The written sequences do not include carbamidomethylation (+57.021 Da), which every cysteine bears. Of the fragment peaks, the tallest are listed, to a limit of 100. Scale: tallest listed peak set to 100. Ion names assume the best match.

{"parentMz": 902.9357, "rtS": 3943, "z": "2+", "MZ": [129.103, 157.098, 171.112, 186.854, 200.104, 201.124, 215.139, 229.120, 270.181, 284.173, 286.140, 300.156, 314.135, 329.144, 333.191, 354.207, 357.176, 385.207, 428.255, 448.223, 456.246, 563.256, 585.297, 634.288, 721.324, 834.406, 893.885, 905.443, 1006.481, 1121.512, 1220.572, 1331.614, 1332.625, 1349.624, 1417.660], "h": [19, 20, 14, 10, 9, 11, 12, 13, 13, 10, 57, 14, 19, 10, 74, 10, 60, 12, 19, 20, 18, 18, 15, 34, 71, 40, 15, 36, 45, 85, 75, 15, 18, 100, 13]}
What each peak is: 333.19 [y2], 448.22 [y3], 563.26 [y4], 634.29 [y5], 721.32 [y6], 834.41 [y7], 905.44 [y8], 1006.48 [y9], 1121.51 [y10], 1220.57 [y11], 1349.62 [y12], 300.16 [b3], 357.18 [b4], 456.25 [b5], 585.30 [b6], 129.10 [y1-H2O], 1331.61 [y12-H2O], 428.26 [a5], 157.10 [internal GV], 171.11 [internal LG], 201.12 [internal LS], 229.12 [internal DL], 270.18 [internal LGV], 286.14 [internal DLG], 385.21 [internal DLGV], 1332.63 [y12-H2O 13C]
Hits:
1. ADLGVEVDTALSADDWK - very strong
Molecular formula: C78H121N19O30
Monoisotopic mass: 1803.8527 Da
Backbone bonds with an ion: 13 of 16
Observed mass: 1803.857 Da
Residues the ladder does not order: A1-L3, W16-K17

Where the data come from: The sample was obtained from Brucella abortus. Recorded for this sample: strain: 104-M; material: cells. The digesting enzyme was trypsin. The spectra were recorded on Q Exactive.